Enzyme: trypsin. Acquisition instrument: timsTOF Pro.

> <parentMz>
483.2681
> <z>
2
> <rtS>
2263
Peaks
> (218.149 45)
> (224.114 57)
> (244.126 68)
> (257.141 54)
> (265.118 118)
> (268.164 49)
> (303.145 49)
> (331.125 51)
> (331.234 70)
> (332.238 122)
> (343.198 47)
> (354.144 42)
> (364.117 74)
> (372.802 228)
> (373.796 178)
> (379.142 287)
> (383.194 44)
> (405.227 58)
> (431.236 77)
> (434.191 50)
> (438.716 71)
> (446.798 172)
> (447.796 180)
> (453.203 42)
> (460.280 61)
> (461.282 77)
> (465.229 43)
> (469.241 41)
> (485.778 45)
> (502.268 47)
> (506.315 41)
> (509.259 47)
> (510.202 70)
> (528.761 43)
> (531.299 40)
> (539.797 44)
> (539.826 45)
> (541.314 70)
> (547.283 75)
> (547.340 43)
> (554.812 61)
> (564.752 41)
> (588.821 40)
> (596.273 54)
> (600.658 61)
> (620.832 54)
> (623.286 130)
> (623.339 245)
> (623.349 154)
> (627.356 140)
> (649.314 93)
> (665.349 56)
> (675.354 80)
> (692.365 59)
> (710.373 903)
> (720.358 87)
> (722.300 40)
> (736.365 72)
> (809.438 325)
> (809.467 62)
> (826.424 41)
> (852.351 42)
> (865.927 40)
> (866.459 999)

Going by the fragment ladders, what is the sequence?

Neutral precursor mass: 964.522 Da, from m/z 483.2681 at charge 2+.

y ladder, read from the C-terminal end, beginning with water plus a proton (19.018):
y2 218.149: +199.131 = a gap (could be A + K, in either order)
y3 331.234: +113.085 = L/I
y4 460.280: +129.046 = E
y5 623.339: +163.059 = Y
y6 710.373: +87.034 = S
y7 809.438: +99.065 = V
y8 866.459: +57.021 = G
MH+ - last y ion: 99.07 = V

These steps get as far as VGVSYEL<199.131>, leaving the gaps open. Each L may be isoleucine.

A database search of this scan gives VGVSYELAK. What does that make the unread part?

The gap of 199.131 is AK, calculated 199.132.
Whole peptide: calculated 964.523 Da, measured 964.522.

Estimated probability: 99%
Assignments: 866.459 y8, 710.373 y6, 809.438 y7, 623.339 y5, 331.234 y3, 460.280 y4, 692.365 y6-H2O, 405.227 y7++, 343.198 b4, 218.149 y2